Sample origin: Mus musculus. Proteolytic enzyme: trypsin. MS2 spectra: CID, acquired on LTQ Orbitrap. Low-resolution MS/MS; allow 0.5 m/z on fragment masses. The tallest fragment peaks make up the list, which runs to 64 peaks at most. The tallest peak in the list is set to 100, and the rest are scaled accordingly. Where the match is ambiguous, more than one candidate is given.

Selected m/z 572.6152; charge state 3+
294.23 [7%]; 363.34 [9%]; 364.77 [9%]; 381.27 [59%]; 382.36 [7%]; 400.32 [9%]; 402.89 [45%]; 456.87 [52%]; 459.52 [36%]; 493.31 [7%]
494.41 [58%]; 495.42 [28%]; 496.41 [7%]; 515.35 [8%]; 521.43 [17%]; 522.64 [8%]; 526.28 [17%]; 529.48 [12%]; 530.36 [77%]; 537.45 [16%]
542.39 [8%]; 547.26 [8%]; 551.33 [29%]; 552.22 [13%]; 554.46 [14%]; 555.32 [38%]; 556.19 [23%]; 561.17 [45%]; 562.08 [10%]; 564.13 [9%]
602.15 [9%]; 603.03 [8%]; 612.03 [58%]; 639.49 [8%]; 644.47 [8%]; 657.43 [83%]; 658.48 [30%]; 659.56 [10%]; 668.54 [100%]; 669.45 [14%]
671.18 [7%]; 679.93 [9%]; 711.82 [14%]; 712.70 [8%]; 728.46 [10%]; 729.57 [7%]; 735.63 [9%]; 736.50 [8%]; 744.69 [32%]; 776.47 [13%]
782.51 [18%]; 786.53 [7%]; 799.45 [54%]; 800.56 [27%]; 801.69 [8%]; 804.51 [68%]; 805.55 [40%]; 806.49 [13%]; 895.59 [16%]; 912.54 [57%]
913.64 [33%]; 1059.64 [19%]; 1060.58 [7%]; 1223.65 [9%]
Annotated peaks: 294.23 (y2), 381.27 (y3), 494.41 (y4), 657.43 (y5), 804.51 (y6), 402.89 (y6²⁺), 459.52 (y7²⁺), 644.47 (y11²⁺), 679.93 (y12²⁺), 744.69 (y13²⁺), 542.39 (b5), 728.46 (b7), 364.77 (b7²⁺), 799.45 (b8), 400.32 (b8²⁺), 912.54 (b9), 456.87 (b9²⁺), 612.03 (b11²⁺), 668.54 (b12²⁺), 711.82 (b13²⁺), 363.34 (y3-H2O), 786.53 (y6-H2O), 671.18 (y12-H2O²⁺), 735.63 (y13-H2O²⁺), 776.47 (b14-H2O²⁺), 521.43 (b10-H2O²⁺ or y9-H2O²⁺), 530.36 (y9²⁺ or b10²⁺), 639.49 (y5-H2O or b6-H2O), 1059.64 (y9 or b10), 382.36 (y3+i), 658.48 (y5+i), 800.56 (b8+i), 805.55 (y6+i), 913.64 (b9+i)
Leading candidate: NNEALDAALFYLSM(ox)K - 0.99
Modifications: oxidation on M14; Formula: C76H118N18O25S; Calculated mass: 1714.8236 Da; Backbone bonds with an ion: 11 of 14; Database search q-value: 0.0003; Protein match: DmX-like protein 2 (Dmxl2, Q8BPN8); Species: Mus musculus